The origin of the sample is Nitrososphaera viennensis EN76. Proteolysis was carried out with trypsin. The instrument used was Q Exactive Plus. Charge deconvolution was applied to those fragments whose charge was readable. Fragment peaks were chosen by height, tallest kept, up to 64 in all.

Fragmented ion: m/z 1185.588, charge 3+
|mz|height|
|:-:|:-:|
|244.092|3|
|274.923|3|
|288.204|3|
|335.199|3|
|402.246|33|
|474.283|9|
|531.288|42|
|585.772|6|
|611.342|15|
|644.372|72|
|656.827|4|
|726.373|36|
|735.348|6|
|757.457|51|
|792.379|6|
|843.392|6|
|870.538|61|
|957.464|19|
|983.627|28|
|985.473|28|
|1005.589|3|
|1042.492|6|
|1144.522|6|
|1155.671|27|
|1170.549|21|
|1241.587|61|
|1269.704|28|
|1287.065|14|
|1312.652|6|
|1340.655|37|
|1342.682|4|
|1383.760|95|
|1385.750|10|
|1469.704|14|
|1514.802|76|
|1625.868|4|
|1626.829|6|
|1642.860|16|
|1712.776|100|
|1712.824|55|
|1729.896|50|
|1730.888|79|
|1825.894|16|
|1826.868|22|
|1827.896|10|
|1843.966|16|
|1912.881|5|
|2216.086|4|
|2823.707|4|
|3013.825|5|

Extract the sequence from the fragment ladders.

The precursor appears at m/z 1185.588 with charge 3+; its neutral mass is 3553.742 Da.

The y-ion series, read from the C-terminus, with a start of 19.018 (water plus a proton):
y2 288.204: +269.186 = a gap (could be L/I + R, in either order)
y3 402.246: +114.042 = N
y4 531.288: +129.042 = E
y5 644.372: +113.084 = L/I
y6 757.457: +113.085 = L/I
y7 870.538: +113.081 = L/I
y8 983.627: +113.089 = L/I
y10 1155.671: +172.044 = a gap (could be D + G, in either order)
y11 1269.704: +114.033 = N
y12 1383.760: +114.056 = N
y13 1514.802: +131.042 = M
y14 1642.860: +128.058 = Q
y15 1729.896: +87.036 = S
Intact peptide (MH+) less the final y ion: 1824.85 = a gap of unknown composition

The b series goes from the N-terminus, and its starting value is a proton (1.007):
b(n) 474.283: +473.276 = a gap of unknown composition
b(n) 611.342: +137.059 = H
b(n) 726.373: +115.031 = D
b(n) 985.473: +259.100 = a gap (could be C(+57.02) + V, or M + Q, in either order)
b(n) 1042.492: +57.019 = G
b(n) 1170.549: +128.057 = Q
b(n) 1241.587: +71.038 = A
b(n) 1340.655: +99.068 = V
b(n) 1469.704: +129.049 = E
b(n) 1712.776: +243.072 = a gap (could be D + Q, or E + N, in either order)
b(n) 1912.881: +200.105 = a gap (could be L/I + S, or T + V, in either order)

Joining the ladders at b 1712.776 and y 1729.896: 113.08 = L/I

Putting the steps together: (473.276 Da)HD(259.100 Da)GQAVE(243.072 Da)LSQMNN(172.044 Da)LLLLEN(269.186 Da). This is not a full sequence. L = Leu or Ile.

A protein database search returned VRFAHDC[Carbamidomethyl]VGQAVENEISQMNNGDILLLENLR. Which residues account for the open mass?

473.276: VRFA, 473.275 by calculation
259.100: C[Carbamidomethyl]V, 259.099 by calculation
243.072: NE, 243.086 by calculation
172.044: GD, 172.048 by calculation
269.186: LR, 269.185 by calculation
The whole peptide comes to 3553.741 Da, against 3553.742 measured.

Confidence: high
Fragment annotation:
y2+ 288.20
y3+ 402.25
y4+ 531.29
y5+ 644.37
y6+ 757.46
y7+ 870.54
y8+ 983.63
y10+ 1155.67
y11+ 1269.70
y12+ 1383.76
y13+ 1514.80
y14+ 1642.86
y15+ 1729.90
b4+ 474.28
b5+ 611.34
b6+ 726.37
b8+ 985.47
b9+ 1042.49
b10+ 1170.55
b10++ 585.77
b11+ 1241.59
b12+ 1340.66
b13+ 1469.70
b13++ 735.35
b14++ 792.38
b15+ 1712.78
b16+ 1825.89
b17+ 1912.88
a12+ 1312.65
internal EN 244.09
y15+ isotope 1730.89